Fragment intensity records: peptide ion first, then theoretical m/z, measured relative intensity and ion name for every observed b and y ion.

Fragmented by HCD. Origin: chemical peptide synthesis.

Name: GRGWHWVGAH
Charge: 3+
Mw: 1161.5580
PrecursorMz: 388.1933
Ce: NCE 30
#mz,relative abundance,ion
156.077,100.0,y1
214.130,4.0,b2
227.114,15.0,y2
271.151,5.0,b3
284.135,29.0,y3
297.648,26.0,b5^2
353.675,7.0,y6^2
383.204,40.0,y4
390.688,26.0,b6^2
440.222,5.0,b7^2
457.231,11.0,b4
468.733,17.0,b8^2
475.225,2.0,y8^2
504.252,4.0,b9^2
569.283,17.0,y5
594.290,73.0,b5
780.369,2.0,b6

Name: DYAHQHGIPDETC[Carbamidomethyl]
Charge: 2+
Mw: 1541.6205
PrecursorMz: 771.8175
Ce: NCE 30
#mz,relative abundance,ion
179.048,47.0,y1
279.098,6.0,b2
280.096,42.0,y2
409.139,6.0,y3
461.712,5.0,b8^2
487.194,8.0,b4
510.238,3.0,b9^2
524.166,3.0,y4
567.752,5.0,b10^2
597.254,3.0,y10^2
615.252,19.0,b5
621.218,90.0,y5
632.273,14.0,b11^2
632.772,12.0,y11^2
682.797,6.0,b12^2
734.303,4.0,y6
752.311,15.0,b6
809.333,36.0,b7
922.417,100.0,b8
1134.496,8.0,b10
1263.539,10.0,b11
1264.537,8.0,y11
1364.587,4.0,b12

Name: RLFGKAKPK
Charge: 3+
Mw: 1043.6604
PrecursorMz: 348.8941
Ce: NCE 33
#mz,relative abundance,ion
147.113,23.0,y1
244.166,100.0,y2
270.192,51.0,b2
337.211,7.0,b6^2
372.261,8.0,y3
401.258,16.0,b7^2
417.261,30.0,b3
443.298,23.0,y4
474.282,47.0,b4
602.377,19.0,b5
628.414,9.0,y6
673.414,20.0,b6
801.509,10.0,b7

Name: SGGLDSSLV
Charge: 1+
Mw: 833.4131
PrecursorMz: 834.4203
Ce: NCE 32
#mz,relative abundance,ion
145.061,11.0,b2
202.082,63.0,b3
231.170,20.0,y2
315.166,50.0,b4
318.202,4.0,y3
405.234,4.0,y4
430.193,100.0,b5
517.225,27.0,b6
604.257,31.0,b7
717.341,13.0,b8

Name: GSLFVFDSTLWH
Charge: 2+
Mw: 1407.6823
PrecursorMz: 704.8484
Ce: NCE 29
#mz,relative abundance,ion
156.077,18.0,y1
258.145,34.0,b3
342.156,33.0,y2
405.213,30.0,b4
455.240,4.0,y3
504.282,15.0,b5
556.288,7.0,y4
643.320,14.0,y5
758.347,27.0,y6
905.415,100.0,y7
1004.484,50.0,y8
1151.552,22.0,y9

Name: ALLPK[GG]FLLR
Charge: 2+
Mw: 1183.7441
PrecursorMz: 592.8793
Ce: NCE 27
#mz,relative abundance,ion
175.119,2.0,y1
185.128,27.0,b2
288.203,2.0,y2
298.213,9.0,b3
444.277,100.0,y6^2
500.819,52.0,y7^2
548.355,3.0,y4
790.493,3.0,y5
887.546,74.0,y6
1000.630,12.0,y7

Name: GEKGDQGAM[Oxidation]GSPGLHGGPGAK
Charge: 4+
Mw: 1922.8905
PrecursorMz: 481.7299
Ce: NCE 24
#mz,relative abundance,ion
187.071,3.0,b2
308.140,2.0,b6^2
312.167,2.0,y7^2
336.651,6.0,b7^2
372.170,10.0,b8^2
394.529,26.0,y13^3
397.219,2.0,y9^2
418.208,15.0,y14^3
437.215,6.0,y15^3
445.687,5.0,b9^2
445.746,29.0,y10^2
479.902,2.0,y16^3
486.267,3.0,y6
487.215,4.0,b5
489.262,9.0,y11^2
517.773,61.0,y12^2
537.251,2.0,y18^3
579.949,9.0,y19^3
591.290,100.0,y13^2
615.273,8.0,b6
623.326,4.0,y7
626.809,7.0,y14^2
672.295,20.0,b7
743.332,11.0,b8
890.484,7.0,y10

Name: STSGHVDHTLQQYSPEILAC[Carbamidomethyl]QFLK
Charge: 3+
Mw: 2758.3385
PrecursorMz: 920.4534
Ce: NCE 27
#mz,relative abundance,ion
147.113,5.6,y1
260.197,4.2,y2
407.265,2.8,y3
461.704,9.9,b9^2
470.199,5.6,b5
518.246,8.5,b10^2
535.324,2.8,y4
569.268,4.2,b6
582.276,36.6,b11^2
609.831,38.0,y10^2
646.305,90.1,b12^2
653.347,8.5,y11^2
684.295,5.6,b7
695.354,11.3,y5
727.837,50.7,b13^2
766.392,28.2,y6
771.353,62.0,b14^2
798.908,1.4,y13^2
819.879,1.4,b15^2
821.354,8.5,b8
879.476,32.4,y7
884.400,16.9,b16^2
922.401,8.5,b9
940.942,8.5,b17^2
992.560,15.5,y8
997.484,8.5,b18^2
1033.003,2.8,b19^2
1035.485,19.7,b10
1121.602,8.5,y9
1163.544,18.3,b11
1177.047,1.4,b21^2
1218.655,100.0,y10
1250.582,2.8,b22^2
1291.603,7.0,b12
1305.687,40.8,y11
1454.666,8.5,b13
1468.750,15.5,y12
1541.698,11.3,b14
1596.809,5.6,y13

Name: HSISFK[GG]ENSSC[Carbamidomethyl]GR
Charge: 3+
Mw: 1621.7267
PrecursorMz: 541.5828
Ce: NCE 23
#mz,relative abundance,ion
175.119,6.0,y1
225.098,19.0,b2
232.140,13.0,y2
340.643,11.0,y6^2
392.171,14.0,y3
405.164,9.0,y7^2
407.714,55.0,b6^2
425.214,13.0,b4
472.235,50.0,b7^2
479.203,65.0,y4
526.233,27.0,y8^2
529.257,89.0,b8^2
566.235,100.0,y5
572.283,40.0,b5
572.773,23.0,b9^2
599.767,11.0,y9^2
616.289,9.0,b10^2
643.283,22.0,y10^2
680.278,99.0,y6
699.825,33.0,y11^2
743.341,42.0,y12^2
809.321,74.0,y7
814.421,19.0,b6

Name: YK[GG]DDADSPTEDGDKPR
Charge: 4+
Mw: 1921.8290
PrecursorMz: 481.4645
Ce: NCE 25
#mz,relative abundance,ion
136.074,6.0,imm. Y
272.172,3.0,y2
286.661,6.0,y5^2
318.635,2.0,b4^2
338.833,42.0,y9^3
344.175,3.0,y6^2
354.153,2.0,b5^2
367.844,8.0,y10^3
400.267,4.0,y3
406.208,4.0,b2
408.696,4.0,y7^2
411.667,7.0,b6^2
455.183,5.0,b7^2
459.220,22.0,y8^2
507.746,100.0,y9^2
521.235,2.0,b3
551.262,28.0,y10^2
572.315,6.0,y5
608.776,15.0,y11^2
636.262,7.0,b4
644.294,4.0,y12^2
687.342,7.0,y6
707.299,11.0,b5
816.385,7.0,y7
822.326,20.0,b6
909.358,6.0,b7
917.432,7.0,y8

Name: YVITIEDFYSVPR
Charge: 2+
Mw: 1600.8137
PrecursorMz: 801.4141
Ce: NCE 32
#mz,relative abundance,ion
175.119,5.0,y1
263.139,91.0,b2
272.172,36.0,y2
371.240,10.0,y3
376.223,9.0,b3
458.272,19.0,y4
477.271,11.0,b4
590.355,2.0,b5
621.336,19.0,y5
768.404,47.0,y6
883.431,43.0,y7
1012.473,100.0,y8
1125.557,50.0,y9
1226.605,94.0,y10
1339.689,52.0,y11
1438.758,2.0,y12

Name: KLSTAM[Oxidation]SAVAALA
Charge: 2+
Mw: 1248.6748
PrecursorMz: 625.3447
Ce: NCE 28
#mz,relative abundance,ion
203.139,41.0,y2
242.186,1.0,b2
274.176,5.0,y3
329.218,1.0,b3
345.213,3.0,y4
403.707,10.0,b8^2
453.242,31.0,b9^2
488.760,77.0,b10^2
501.303,3.0,b5
524.279,35.0,b11^2
580.821,4.0,b12^2
648.339,3.0,b6
735.371,2.0,b7
806.408,14.0,b8
905.476,22.0,b9
976.513,30.0,b10
1047.550,100.0,b11